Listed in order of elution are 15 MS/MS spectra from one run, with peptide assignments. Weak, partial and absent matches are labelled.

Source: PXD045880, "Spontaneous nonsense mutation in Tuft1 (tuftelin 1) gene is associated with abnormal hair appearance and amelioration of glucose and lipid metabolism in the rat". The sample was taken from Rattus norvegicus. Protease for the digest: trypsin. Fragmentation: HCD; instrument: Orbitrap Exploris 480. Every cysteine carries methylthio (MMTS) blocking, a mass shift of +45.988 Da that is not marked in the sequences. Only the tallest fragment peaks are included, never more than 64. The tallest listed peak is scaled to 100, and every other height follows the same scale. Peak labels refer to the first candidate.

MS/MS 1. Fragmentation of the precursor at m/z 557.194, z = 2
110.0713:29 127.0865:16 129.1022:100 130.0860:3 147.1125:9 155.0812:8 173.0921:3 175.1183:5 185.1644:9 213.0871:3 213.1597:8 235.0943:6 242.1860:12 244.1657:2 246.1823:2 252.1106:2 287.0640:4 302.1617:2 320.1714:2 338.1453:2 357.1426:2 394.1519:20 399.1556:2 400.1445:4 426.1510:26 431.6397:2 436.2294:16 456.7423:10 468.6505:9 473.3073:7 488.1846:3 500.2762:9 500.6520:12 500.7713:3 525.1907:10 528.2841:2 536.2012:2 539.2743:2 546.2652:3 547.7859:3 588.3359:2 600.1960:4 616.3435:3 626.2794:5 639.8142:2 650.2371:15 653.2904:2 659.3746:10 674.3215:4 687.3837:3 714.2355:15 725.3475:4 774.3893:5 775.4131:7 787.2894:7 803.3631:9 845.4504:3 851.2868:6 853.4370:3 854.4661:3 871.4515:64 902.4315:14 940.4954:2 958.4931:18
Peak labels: 175.1183 is y1, 600.1960 is y4, 714.2355 is y5, 851.2868 is y6, 426.1510 is y6++, 500.6520 is y7++, 400.1445 is b3, 650.2371 is y5-CH4SO, 394.1519 is y6-CH4SO++, 468.6505 is y7-CH4SO++, 235.0943 is a2, 525.1907 is p-CH4SO++, 110.0713 is Imm-H
Rank 1: LCHNEM[+15.9949]CR
Match probability: 99%
Share of listed intensity explained: 28%
Protein match: Complement C3 (C3, P01026)
Precursor neutral mass: 1112.373 Da
Further peaks fit a co-eluting peptide: VLVEQQQDR/2 at m/z 557.80, with 213.1597 is b2, 546.2652 is y4, 674.3215 is y5, 803.3631 is y6, 902.4315 is y7

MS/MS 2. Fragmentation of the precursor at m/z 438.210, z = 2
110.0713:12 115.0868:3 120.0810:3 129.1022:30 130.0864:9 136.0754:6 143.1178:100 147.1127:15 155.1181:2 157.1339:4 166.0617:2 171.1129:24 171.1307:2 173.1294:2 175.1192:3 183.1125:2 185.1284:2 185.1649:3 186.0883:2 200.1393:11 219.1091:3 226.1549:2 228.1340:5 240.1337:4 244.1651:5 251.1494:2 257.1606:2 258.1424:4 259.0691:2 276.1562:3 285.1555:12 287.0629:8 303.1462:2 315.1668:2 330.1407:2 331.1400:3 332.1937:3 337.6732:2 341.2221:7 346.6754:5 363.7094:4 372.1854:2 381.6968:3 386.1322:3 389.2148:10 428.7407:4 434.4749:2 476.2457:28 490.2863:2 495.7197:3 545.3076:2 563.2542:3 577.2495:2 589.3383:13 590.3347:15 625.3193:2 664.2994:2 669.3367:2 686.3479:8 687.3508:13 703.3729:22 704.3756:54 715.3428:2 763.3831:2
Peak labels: 147.1127 is y1, 276.1562 is y2, 490.2863 is y4, 363.7094 is y6++, 287.0629 is b2, 386.1322 is b3, 129.1022 is y1-H2O, 130.0864 is y1-NH3, 258.1424 is y2-H2O, 259.0691 is a2, 110.0713 is Imm-H
Rank 1: CHVTIEK
Match probability: 90%
Share of listed intensity explained: 18%
Protein match: RBR-type E3 ubiquitin transferase (Arih1, A0A8I5ZSJ6)
Precursor neutral mass: 874.405 Da

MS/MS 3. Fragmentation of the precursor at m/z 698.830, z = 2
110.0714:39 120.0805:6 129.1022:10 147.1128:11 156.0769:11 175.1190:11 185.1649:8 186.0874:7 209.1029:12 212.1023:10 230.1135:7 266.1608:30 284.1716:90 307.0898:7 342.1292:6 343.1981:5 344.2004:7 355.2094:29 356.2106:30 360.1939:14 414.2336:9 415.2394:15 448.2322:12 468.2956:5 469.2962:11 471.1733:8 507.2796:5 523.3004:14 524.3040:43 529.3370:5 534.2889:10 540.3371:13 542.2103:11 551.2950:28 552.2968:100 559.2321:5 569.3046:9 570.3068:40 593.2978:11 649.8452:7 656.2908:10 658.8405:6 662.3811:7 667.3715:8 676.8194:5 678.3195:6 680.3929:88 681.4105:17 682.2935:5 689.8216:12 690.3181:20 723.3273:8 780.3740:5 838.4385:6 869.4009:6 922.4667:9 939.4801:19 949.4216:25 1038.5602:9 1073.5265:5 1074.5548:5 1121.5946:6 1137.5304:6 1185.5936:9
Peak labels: 175.1190 is y1, 723.3273 is y6, 949.4216 is y8, 448.2322 is b4, 307.0898 is y2-NH3, 689.8216 is p-H2O++, 690.3181 is p-NH3++, 120.0805 is Imm-F
Rank 1: FGSRPEAVTQCR
Match probability: 90%
Share of listed intensity explained: 10%
Precursor neutral mass: 1395.645 Da

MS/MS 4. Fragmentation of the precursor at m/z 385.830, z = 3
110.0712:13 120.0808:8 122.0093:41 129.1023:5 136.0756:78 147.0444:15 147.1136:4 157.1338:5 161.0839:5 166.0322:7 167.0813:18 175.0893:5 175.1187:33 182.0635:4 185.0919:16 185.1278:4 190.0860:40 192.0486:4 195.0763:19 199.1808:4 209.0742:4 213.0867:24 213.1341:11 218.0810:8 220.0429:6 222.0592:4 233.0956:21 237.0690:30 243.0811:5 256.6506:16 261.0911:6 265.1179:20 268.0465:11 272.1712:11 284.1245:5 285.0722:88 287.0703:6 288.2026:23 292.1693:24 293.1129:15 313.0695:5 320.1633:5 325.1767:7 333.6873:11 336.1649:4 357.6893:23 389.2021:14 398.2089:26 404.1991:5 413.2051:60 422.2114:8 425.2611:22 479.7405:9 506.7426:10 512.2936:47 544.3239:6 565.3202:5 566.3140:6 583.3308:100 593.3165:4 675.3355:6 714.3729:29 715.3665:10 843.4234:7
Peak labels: 175.1187 is y1, 288.2026 is y2, 425.2611 is y3, 213.1341 is y3++, 512.2936 is y4, 256.6506 is y4++, 583.3308 is y5, 292.1693 is y5++, 714.3729 is y6, 357.6893 is y6++, 422.2114 is y7++, 336.1649 is y8+++, 313.0695 is b2, 565.3202 is y5-H2O, 413.2051 is y7-H2O++, 122.0093 is a1, 285.0722 is a2, 233.0956 is int EM-CO, 243.0811 is int EM-H2O, 261.0911 is int EM, 265.1179 is int YE-CO, 293.1129 is int YE, 110.0712 is Imm-H, 136.0756 is Imm-Y
Rank 1: CYEMASHLR
Match probability: 99%
Share of listed intensity explained: 64%
Protein match: Profilin-1 (Pfn1, P62963)
Precursor neutral mass: 1154.468 Da

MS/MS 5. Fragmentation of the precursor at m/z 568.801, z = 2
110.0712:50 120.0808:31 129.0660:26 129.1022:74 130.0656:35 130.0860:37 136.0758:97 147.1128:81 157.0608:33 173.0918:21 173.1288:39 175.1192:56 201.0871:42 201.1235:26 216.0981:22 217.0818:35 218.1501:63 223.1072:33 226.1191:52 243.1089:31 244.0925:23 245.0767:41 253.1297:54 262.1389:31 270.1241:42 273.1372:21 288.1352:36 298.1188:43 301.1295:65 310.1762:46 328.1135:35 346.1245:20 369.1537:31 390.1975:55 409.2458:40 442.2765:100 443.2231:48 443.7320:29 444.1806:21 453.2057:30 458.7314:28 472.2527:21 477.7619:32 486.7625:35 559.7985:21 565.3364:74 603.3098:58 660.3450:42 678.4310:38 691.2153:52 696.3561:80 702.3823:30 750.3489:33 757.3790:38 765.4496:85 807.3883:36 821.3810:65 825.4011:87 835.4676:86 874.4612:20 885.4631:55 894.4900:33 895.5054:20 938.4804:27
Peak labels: 147.1128 is y1, 310.1762 is y2, 409.2458 is y3, 565.3364 is y5, 765.4496 is y7, 894.4900 is y8, 129.0660 is b2, 243.1089 is b3, 129.1022 is y1-H2O, 130.0860 is y1-NH3, 559.7985 is p-H2O++, 136.0758 is Imm-Y
Rank 1: AGNESLGVVYK
Match probability: 99%
Share of listed intensity explained: 23%
Protein match: Zinc finger protein 183 (Rnf113a2, A0A8I5ZN54)
Precursor neutral mass: 1135.587 Da

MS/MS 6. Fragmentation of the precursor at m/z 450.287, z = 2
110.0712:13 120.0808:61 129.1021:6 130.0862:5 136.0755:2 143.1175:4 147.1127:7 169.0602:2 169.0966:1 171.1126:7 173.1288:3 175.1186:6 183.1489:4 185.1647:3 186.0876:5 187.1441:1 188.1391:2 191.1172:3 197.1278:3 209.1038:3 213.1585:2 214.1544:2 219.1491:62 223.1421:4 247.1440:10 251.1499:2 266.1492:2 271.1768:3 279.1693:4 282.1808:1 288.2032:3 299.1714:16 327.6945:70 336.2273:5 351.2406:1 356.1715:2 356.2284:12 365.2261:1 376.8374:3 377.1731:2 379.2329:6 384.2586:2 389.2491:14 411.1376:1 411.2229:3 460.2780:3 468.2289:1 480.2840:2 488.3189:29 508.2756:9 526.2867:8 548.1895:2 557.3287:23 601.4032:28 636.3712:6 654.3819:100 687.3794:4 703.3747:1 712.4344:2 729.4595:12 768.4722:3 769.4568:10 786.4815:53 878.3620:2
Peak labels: 175.1186 is y1, 288.2032 is y2, 389.2491 is y3, 488.3189 is y4, 601.4032 is y5, 729.4595 is y6, 786.4815 is y7, 171.1126 is b2, 299.1714 is b3, 712.4344 is y6-NH3, 356.2284 is y6-H2O++, 768.4722 is y7-H2O, 769.4568 is y7-NH3, 143.1175 is a2, 271.1768 is a3
Rank 1: IGQIVTIR
Match probability: 99%
Share of listed intensity explained: 30%
Protein match: Acetyl-coenzyme A thioesterase (Acot12, Q99NB7)
Precursor neutral mass: 898.559 Da

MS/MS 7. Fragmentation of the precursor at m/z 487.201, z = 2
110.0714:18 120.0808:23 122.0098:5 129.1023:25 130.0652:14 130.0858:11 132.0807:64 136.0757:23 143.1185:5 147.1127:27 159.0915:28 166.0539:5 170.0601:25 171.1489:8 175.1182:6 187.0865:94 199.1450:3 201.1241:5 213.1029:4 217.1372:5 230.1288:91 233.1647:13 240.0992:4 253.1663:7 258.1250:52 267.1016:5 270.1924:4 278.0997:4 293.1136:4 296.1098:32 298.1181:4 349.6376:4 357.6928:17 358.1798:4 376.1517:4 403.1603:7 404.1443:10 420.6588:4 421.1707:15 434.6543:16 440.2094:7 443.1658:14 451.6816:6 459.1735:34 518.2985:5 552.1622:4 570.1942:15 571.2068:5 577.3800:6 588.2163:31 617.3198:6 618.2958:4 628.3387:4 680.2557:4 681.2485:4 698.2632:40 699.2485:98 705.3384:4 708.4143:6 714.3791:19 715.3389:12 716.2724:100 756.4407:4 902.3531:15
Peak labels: 147.1127 is y1, 296.1098 is y2, 459.1735 is y3, 588.2163 is y4, 716.2724 is y5, 902.3531 is y6, 451.6816 is y6++, 258.1250 is b2, 129.1023 is y1-H2O, 130.0858 is y1-NH3, 278.0997 is y2-H2O, 698.2632 is y5-H2O, 699.2485 is y5-NH3, 349.6376 is y5-H2O++, 443.1658 is y6-NH3++, 230.1288 is a2, 293.1136 is int EY, 403.1603 is int QEY-H2O, 421.1707 is int QEY, 136.0757 is Imm-Y, 159.0915 is Imm-W
Rank 1: AWQEYCK
Match probability: 99%
Share of listed intensity explained: 58%
Protein match: Delta(14)-sterol reductase TM7SF2 (Tm7sf2, A6HZC6)
Precursor neutral mass: 972.387 Da

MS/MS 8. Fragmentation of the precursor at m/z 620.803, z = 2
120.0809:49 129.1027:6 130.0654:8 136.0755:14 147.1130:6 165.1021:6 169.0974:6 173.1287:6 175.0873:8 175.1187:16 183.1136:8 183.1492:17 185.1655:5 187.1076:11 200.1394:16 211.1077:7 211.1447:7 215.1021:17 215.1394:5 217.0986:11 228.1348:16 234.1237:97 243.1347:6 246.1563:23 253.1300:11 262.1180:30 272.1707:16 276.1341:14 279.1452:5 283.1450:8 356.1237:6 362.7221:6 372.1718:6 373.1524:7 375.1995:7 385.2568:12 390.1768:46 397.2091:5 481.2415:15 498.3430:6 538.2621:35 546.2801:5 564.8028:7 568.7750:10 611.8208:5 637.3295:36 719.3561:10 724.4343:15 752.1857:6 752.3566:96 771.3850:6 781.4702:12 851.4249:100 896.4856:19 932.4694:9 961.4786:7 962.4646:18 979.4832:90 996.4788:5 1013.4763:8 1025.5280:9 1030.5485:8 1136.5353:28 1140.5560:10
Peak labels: 175.1187 is y1, 246.1563 is y2, 375.1995 is y3, 538.2621 is y4, 637.3295 is y5, 752.3566 is y6, 851.4249 is y7, 979.4832 is y8, 262.1180 is b2, 390.1768 is b3, 961.4786 is y8-H2O, 962.4646 is y8-NH3, 481.2415 is y8-H2O++, 373.1524 is b3-NH3, 234.1237 is a2, 187.1076 is int VD-CO, 200.1394 is int QV-CO, 215.1021 is int VD, 228.1348 is int QV, 276.1341 is int FQ, 120.0809 is Imm-F, 136.0755 is Imm-Y
Rank 1: NFQVDVYEAR
Match probability: 99%
Share of listed intensity explained: 68%
Protein match: Kynurenine 3-monooxygenase (Kmo, O88867)
Precursor neutral mass: 1239.591 Da

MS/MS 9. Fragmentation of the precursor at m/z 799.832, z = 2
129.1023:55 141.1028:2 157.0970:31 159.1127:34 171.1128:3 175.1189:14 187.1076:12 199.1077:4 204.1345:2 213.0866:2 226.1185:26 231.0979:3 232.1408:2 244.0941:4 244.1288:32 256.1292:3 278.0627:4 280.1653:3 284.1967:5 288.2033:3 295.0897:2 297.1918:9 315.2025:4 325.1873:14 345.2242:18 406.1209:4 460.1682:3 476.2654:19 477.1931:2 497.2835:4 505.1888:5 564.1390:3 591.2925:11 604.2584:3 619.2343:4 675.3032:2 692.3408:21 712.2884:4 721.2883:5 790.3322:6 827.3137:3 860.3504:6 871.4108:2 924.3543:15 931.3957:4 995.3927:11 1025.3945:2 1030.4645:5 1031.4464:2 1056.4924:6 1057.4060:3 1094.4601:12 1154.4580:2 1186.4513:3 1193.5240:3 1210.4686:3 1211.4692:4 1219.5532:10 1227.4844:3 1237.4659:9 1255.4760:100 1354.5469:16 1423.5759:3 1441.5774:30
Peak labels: 175.1189 is y1, 232.1408 is y2, 924.3543 is y8, 995.3927 is y9, 1094.4601 is y10, 1193.5240 is y11, 278.0627 is b3, 406.1209 is b4, 505.1888 is b5, 604.2584 is b6, 860.3504 is y8-CH4SO, 931.3957 is y9-CH4SO, 1030.4645 is y10-CH4SO, 477.1931 is a5
Rank 1: AGCQVVAPSDMM[+15.9949]DGR
Match probability: 55%
Close rivals: AGCQVVAPSDM[+15.9949]MDGR (prob. 35%)
Too few site-determining ions to place the modification firmly.
Protein match: Delta-aminolevulinic acid dehydratase (Alad, P06214)
Precursor neutral mass: 1597.649 Da

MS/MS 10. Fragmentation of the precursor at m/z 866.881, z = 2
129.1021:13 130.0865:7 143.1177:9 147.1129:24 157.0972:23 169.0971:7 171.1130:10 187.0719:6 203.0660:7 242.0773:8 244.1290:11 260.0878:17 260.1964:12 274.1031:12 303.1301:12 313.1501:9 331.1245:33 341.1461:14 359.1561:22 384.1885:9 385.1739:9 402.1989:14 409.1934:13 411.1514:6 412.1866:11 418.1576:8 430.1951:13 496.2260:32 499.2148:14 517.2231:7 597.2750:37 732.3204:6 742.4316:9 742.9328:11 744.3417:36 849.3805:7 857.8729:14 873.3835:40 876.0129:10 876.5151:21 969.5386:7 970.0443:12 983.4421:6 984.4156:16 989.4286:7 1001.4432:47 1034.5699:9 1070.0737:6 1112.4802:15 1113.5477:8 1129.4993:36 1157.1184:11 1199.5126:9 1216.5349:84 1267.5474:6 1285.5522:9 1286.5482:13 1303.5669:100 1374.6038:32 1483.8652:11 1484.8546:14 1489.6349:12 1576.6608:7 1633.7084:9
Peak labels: 147.1129 is y1, 260.1964 is y2, 409.1934 is y3, 496.2260 is y4, 597.2750 is y5, 744.3417 is y6, 873.3835 is y7, 1001.4432 is y8, 1129.4993 is y9, 1216.5349 is y10, 1303.5669 is y11, 1374.6038 is y12, 1489.6349 is y13, 1576.6608 is y14, 157.0972 is b2, 244.1290 is b3, 359.1561 is b4, 430.1951 is b5, 517.2231 is b6, 732.3204 is b8, 130.0865 is y1-NH3, 983.4421 is y8-H2O, 984.4156 is y8-NH3, 1112.4802 is y9-NH3, 1199.5126 is y10-NH3, 1285.5522 is y11-H2O, 1286.5482 is y11-NH3, 341.1461 is b4-H2O, 412.1866 is b5-H2O, 499.2148 is b6-H2O, 129.1021 is a2, 402.1989 is a5, 857.8729 is p-H2O++, 187.0719 is int DA, 203.0660 is int SD, 242.0773 is int GSD-H2O, 260.0878 is int GSD, 274.1031 is int SDA, 303.1301 is int SSQ, 331.1245 is int GSDA
Rank 1: VGSDASSQQEFTSCLK
Match probability: 99%
Share of listed intensity explained: 79%
Precursor neutral mass: 1731.747 Da

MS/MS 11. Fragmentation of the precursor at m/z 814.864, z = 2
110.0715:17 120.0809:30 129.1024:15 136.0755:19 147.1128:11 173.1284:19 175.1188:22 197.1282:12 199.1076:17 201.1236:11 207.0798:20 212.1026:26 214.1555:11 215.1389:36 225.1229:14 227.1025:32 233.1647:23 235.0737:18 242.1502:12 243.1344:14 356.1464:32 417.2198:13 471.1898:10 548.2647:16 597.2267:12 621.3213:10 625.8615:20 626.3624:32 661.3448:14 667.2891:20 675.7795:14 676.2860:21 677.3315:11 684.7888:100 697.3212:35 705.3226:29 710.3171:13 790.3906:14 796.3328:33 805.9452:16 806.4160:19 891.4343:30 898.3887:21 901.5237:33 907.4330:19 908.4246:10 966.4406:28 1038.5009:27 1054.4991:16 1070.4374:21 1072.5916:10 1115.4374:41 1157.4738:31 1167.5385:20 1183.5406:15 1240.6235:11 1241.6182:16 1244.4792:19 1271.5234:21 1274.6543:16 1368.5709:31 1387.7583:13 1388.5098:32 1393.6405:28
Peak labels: 175.1188 is y1, 597.2267 is y5, 710.3171 is y6, 898.3887 is y8, 1070.4374 is y10, 1157.4738 is y11, 1271.5234 is y12, 1368.5709 is y13, 684.7888 is y13++, 675.7795 is y13-H2O++, 676.2860 is y13-NH3++, 233.1647 is a2, 120.0809 is Imm-F
Rank 1: FLPNSGDSTLAMCAR
Match probability: 98%
Share of listed intensity explained: 26%
Precursor neutral mass: 1627.713 Da
Further peaks fit a co-eluting peptide: M[+15.9949]SPEEFTEIMNQR/2 at m/z 814.36, with 235.0737 is b2, 417.2198 is y3, 548.2647 is y4, 661.3448 is y5, 790.3906 is y6, 891.4343 is y7, 1038.5009 is y8, 1167.5385 is y9, 1393.6405 is y11

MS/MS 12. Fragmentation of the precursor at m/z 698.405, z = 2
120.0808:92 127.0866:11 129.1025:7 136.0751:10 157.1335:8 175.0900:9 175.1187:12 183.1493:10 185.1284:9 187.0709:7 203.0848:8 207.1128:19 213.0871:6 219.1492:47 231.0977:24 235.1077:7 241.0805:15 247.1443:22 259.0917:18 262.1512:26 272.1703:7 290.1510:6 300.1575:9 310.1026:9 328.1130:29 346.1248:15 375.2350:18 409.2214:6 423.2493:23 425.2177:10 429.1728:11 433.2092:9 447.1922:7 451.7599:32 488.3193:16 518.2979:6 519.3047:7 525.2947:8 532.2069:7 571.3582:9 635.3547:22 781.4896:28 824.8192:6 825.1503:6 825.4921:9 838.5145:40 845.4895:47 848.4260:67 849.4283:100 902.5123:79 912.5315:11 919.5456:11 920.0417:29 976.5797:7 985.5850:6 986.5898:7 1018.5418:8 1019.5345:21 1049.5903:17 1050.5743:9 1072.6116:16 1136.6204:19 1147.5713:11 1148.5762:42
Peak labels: 175.1187 is y1, 272.1703 is y2, 825.4921 is y7, 912.5315 is y8, 185.1284 is b2, 157.1335 is a2
Rank 1: ALADLSVNLQVPR
Match probability: 90%
Share of listed intensity explained: 4%
Precursor neutral mass: 1394.795 Da
Further peaks fit a co-eluting peptide: EESFGPIM[+15.9949]IISR/2 at m/z 697.86, with 259.0917 is b2, 262.1512 is y2, 346.1248 is b3, 375.2350 is y3, 488.3193 is y4, 635.3547 is y5, 845.4895 is y7, 902.5123 is y8

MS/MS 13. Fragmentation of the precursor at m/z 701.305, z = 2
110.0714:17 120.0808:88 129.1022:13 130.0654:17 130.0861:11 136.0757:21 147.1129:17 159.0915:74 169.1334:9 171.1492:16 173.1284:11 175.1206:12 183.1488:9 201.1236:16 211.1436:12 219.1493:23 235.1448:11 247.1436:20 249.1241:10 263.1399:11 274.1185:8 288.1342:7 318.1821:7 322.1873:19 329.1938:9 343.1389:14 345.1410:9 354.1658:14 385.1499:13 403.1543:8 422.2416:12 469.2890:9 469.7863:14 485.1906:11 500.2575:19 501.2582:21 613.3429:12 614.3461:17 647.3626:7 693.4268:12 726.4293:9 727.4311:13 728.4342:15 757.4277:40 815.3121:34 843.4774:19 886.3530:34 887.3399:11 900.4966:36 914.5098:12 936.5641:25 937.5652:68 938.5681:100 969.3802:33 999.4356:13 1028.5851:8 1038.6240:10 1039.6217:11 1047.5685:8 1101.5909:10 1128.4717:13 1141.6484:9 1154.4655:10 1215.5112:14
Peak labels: 175.1206 is y1, 322.1873 is y2, 815.3121 is y7, 886.3530 is y8, 999.4356 is y9, 1128.4717 is y10, 1215.5112 is y11, 274.1185 is b2, 385.1499 is b3-H2O, 120.0808 is Imm-F, 159.0915 is Imm-W
Rank 1: WSELAGCTADFR
Match probability: 99%
Share of listed intensity explained: 27%
Protein match: Lman2 protein (Lman2, B0BNG3)
Precursor neutral mass: 1400.595 Da

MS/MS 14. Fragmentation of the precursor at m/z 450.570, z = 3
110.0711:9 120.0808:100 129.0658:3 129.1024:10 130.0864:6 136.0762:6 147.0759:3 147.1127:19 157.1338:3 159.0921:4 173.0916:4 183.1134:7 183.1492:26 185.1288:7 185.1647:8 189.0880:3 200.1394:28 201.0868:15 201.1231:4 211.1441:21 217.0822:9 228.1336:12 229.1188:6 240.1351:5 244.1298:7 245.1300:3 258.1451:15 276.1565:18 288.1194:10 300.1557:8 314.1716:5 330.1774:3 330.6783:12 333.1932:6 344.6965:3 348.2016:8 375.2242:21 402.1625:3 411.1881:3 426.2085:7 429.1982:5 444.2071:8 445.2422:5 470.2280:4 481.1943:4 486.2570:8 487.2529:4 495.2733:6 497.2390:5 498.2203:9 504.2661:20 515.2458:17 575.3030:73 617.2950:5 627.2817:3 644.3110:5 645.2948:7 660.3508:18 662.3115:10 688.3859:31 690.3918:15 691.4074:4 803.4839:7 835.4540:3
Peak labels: 147.1127 is y1, 276.1565 is y2, 375.2242 is y3, 504.2661 is y4, 575.3030 is y5, 688.3859 is y6, 344.6965 is y6++, 835.4540 is y7, 228.1336 is b2, 444.2071 is b4, 515.2458 is b5, 662.3115 is b6, 129.1024 is y1-H2O, 130.0864 is y1-NH3, 258.1451 is y2-H2O, 486.2570 is y4-H2O, 497.2390 is b5-H2O, 498.2203 is b5-NH3, 200.1394 is a2, 487.2529 is a5, 157.1338 is int LA-CO, 173.0916 is int AE-CO, 185.1288 is int LA, 189.0880 is int TD-CO, 201.0868 is int AE, 201.1231 is int EV-CO, 217.0822 is int TD, 229.1188 is int EV, 288.1194 is int TDA, 300.1557 is int AEV, 314.1716 is int LAE, 429.1982 is int AEVE, 120.0808 is Imm-F
Rank 1: NLTDAFLAEVEK
Match probability: 99%
Share of listed intensity explained: 68%
Precursor neutral mass: 1348.688 Da

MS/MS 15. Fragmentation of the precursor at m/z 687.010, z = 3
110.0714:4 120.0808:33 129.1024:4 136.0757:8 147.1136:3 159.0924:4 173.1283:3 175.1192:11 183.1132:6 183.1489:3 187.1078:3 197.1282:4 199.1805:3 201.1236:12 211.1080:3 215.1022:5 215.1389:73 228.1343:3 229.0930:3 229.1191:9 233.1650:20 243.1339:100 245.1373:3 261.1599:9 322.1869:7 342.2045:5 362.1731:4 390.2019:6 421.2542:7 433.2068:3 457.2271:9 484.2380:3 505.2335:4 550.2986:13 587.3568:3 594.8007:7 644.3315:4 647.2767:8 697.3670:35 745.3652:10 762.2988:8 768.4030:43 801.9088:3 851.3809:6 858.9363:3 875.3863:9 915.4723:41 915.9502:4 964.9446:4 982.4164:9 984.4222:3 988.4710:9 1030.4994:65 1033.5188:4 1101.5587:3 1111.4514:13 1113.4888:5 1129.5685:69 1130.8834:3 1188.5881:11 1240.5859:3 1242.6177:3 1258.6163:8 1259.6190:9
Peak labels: 175.1192 is y1, 647.2767 is y5, 762.2988 is y6, 875.3863 is y7, 988.4710 is y8, 1101.5587 is y9, 1188.5881 is y10, 594.8007 is y10++, 644.3315 is y11++, 745.3652 is y13++, 801.9088 is y14++, 858.9363 is y15++, 915.9502 is y16++, 229.1191 is b2, 964.9446 is y17-NH3++, 211.1080 is b2-H2O, 201.1236 is a2, 110.0714 is Imm-H
Rank 1: LDNNLDSVSLLIDHVCSR
Match probability: 90%
Share of listed intensity explained: 15%
Protein match: WD repeat-containing protein 26 (Wdr26, F1LTR1)
Precursor neutral mass: 2058.008 Da
Further peaks fit a co-eluting peptide: LEVDFAFEVFR/2 at m/z 686.36, with 243.1339 is b2, 322.1869 is y2, 342.2045 is b3, 421.2542 is y3, 457.2271 is b4, 550.2986 is y4, 697.3670 is y5, 768.4030 is y6, 915.4723 is y7, 1030.4994 is y8, 1129.5685 is y9, 1258.6163 is y10